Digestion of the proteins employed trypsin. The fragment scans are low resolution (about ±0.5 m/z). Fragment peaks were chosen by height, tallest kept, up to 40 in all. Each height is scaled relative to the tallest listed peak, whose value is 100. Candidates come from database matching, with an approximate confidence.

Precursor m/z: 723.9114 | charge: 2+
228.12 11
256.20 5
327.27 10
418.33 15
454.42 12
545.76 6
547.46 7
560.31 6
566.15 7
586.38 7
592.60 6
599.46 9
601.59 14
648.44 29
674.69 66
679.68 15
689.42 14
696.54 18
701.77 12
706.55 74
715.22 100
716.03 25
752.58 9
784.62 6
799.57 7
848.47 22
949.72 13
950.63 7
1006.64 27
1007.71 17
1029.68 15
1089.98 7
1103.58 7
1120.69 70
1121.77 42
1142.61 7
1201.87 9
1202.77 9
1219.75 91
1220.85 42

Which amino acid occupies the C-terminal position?
K, lysine.

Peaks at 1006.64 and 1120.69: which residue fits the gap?
A residue mass of 114.04, that of asparagine (N), matches the observed gap of 114.05.

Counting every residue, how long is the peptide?
It has 14 residues.

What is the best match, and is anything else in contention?
VKVNGTTVTELGTK (very high)

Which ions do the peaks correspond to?
715.22 [precursor-H2O++]; 1219.75 [y12+]; 1120.69 [y11+]; 674.69 [y13++]; 1220.85 [y12+ iso1]; 1121.77 [y11+ iso1]; 648.44 [y6+]; 1006.64 [y10+]; 848.47 [y8+]; 1007.71 [y10+ iso1]; 418.33 [y4+]; 1029.68 [b10+]; 601.59 [y12-H2O++]; 949.72 [y9+]; 228.12 [b2+]; 327.27 [b3+]; 599.46 [b6+]; 1202.77 [y12-NH3+]; 1103.58 [y11-NH3+]; 1142.61 [b11+]; 950.63 [y9+ iso1]; 799.57 [b8+]; 547.46 [y5+]